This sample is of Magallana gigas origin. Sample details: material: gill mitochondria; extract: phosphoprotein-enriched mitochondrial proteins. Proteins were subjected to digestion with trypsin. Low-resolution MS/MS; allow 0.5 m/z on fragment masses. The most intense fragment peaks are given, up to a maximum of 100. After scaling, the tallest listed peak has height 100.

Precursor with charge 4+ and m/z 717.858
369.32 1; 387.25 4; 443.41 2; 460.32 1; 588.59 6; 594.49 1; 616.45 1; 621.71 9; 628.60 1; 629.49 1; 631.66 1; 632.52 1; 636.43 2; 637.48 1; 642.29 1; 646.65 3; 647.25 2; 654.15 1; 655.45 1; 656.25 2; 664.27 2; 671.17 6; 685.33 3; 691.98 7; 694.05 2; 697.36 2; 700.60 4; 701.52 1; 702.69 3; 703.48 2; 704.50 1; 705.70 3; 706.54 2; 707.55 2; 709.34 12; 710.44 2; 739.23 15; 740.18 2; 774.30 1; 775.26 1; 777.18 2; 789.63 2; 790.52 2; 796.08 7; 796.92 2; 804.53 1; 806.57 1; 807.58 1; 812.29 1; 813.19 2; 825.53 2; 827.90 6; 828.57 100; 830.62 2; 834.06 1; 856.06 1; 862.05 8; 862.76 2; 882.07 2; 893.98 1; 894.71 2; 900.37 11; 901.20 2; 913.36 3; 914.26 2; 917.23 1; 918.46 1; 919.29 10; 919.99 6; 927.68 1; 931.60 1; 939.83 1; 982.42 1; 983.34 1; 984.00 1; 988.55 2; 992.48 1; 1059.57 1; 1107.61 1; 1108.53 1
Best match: LGDTPGISYSDIANHALEEGRPDLATR
Conf.: 99%
Modified residues: none; Monoisotopic mass: 2867.4050 Da; Intensity explained: 50%; Bond coverage: 7 of 26
Assignments: 828.57 -> y7, 825.53 -> y15²⁺, 588.59 -> y16³⁺ +I, 739.23 -> y20³⁺, 862.05 -> y24³⁺, 900.37 -> y25³⁺ +D, 387.25 -> b4, 919.29 -> y26³⁺ or b18-H2O²⁺